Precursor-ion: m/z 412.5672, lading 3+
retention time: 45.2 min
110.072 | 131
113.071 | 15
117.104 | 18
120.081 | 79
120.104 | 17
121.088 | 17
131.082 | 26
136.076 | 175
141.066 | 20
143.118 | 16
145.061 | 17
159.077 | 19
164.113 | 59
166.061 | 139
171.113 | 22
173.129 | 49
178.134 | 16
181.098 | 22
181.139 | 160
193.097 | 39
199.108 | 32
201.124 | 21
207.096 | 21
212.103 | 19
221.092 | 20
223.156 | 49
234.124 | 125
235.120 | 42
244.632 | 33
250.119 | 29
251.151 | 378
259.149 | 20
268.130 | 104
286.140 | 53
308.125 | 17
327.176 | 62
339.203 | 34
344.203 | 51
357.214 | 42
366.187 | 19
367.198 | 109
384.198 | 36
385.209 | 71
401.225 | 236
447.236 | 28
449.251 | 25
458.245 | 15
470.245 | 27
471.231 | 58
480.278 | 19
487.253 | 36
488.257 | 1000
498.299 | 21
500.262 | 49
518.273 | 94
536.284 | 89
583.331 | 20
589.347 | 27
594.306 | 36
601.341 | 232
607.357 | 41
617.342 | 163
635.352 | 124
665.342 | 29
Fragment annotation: 110.072 -> imm(H), 136.076 -> imm(Y), 145.061 -> int SG, 164.113 -> y1-NH3, 171.113 -> int PT-CO, 173.129 -> int IS-CO, 181.098 -> int PT-H2O, 181.139 -> y1, 193.097 -> int GY-CO, 199.108 -> int PT, 201.124 -> int IS, 221.092 -> int GY, 223.156 -> a2, 235.120 -> int HP, 244.632 -> y4^2+, 251.151 -> b2, 268.130 -> int PTS-H2O, 286.140 -> int PTS, 308.125 -> int SGY, 327.176 -> y2-NH3, 344.203 -> y2, 357.214 -> int VISG, 384.198 -> y3-NH3, 385.209 -> int PTSV, 401.225 -> y3, 449.251 -> b4, 470.245 -> y4-H2O, 471.231 -> y4-NH3, 488.257 -> y4, 518.273 -> b5-H2O, 536.284 -> b5, 583.331 -> y5-H2O, 601.341 -> y5, 607.357 -> a6, 617.342 -> b6-H2O, 635.352 -> b6
Top hit: IHPTSVISGYR(+6.02) (confident, 99%)
Chemical formula: C49[13C]6H88N16O16 | Calculated mass: 1234.6765 Da | Precursor mass error: +2.6 ppm | Bonds covered: 8 of 10 | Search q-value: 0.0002 | Species: Homo sapiens | Neutral mass: 1234.680 Da

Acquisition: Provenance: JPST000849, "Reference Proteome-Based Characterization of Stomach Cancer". Organism(s): Homo sapiens. Sample conditions: strain: SNU-1; material: cells; health: stomach cancer; fraction: fraction 7. Proteins were cut into peptides with trypsin. The instrument was Q Exactive, and the fragmentation method was HCD.